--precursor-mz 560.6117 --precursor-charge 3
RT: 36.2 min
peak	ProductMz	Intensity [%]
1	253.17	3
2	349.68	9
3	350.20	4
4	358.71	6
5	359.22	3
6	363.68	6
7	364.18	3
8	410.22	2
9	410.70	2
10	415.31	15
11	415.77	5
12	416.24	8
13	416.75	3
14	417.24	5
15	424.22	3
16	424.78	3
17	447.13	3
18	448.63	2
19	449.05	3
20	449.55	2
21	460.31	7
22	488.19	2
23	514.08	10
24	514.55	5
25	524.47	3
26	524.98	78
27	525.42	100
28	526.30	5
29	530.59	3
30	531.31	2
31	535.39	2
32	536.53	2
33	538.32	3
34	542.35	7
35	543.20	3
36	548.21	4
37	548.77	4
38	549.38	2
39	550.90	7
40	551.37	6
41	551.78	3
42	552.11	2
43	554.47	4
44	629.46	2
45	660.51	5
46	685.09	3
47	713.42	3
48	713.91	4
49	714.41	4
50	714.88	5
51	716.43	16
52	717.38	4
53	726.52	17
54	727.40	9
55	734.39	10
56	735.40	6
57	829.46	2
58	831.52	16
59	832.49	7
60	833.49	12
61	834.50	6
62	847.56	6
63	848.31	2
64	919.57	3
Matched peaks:
| m/z | ion |
|---|---|
| 833.49 | y6 |
| 253.17 | b2 |
| 350.20 | b3 |
| 447.13 | b4 |
| 734.39 | b7 |
| 847.56 | b8 |
| 716.43 | b7-H2O |
| 415.31 | b8-H2O^2 |
| 717.38 | b7-H2O isotope |
| 735.40 | b7 isotope |
| 834.50 | y6 isotope |
Top candidate: HDPPLSSIPC[+57.0215]LH[+15.9949]YK
Estimated confidence: 30%
Competing matches: HDPPLSSIP[+15.9949]C[+57.0215]LHYK (10%)

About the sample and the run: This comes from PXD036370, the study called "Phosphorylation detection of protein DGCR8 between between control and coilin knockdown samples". organism=Homo sapiens. Conditions of this sample: material: DGCR8 protein gel band; genotype: coilin knockdown; extract: in-gel tryptic digest. Proteins were cut into peptides with trypsin. These are CID spectra acquired on Orbitrap Fusion. Fragment tolerance: 0.5 m/z.